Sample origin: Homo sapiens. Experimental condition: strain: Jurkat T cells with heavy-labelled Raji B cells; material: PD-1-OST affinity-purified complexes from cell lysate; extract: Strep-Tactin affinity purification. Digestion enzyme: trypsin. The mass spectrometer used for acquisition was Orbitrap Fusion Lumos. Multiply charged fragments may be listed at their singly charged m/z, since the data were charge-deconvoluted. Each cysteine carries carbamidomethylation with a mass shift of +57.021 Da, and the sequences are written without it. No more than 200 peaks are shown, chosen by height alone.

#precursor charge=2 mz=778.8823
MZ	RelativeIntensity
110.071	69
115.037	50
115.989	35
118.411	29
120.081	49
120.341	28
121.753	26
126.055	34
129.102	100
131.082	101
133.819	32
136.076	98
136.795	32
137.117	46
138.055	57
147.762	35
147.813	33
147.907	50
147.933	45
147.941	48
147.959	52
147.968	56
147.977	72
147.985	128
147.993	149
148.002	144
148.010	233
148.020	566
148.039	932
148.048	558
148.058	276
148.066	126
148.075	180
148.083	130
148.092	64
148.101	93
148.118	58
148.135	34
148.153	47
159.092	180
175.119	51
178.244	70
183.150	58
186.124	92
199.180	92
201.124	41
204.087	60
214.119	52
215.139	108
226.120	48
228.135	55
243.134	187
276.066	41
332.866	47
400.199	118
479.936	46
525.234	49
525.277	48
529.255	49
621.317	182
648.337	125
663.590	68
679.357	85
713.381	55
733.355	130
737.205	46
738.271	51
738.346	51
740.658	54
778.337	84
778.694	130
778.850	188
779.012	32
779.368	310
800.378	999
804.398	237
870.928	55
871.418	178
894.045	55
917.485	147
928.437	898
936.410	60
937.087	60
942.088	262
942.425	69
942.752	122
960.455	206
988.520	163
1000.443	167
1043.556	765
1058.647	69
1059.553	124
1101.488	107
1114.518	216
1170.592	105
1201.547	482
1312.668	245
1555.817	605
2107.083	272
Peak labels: immonium W = 159.092; a2 = 215.139; GAP internal = 226.120; b2 = 243.134; y8 = 800.378; y9 = 871.418; y10 = 928.437; y11 = 1114.518; y12 = 1201.547
Best hit: ELISWGAPGSADSTR(+10) - 80%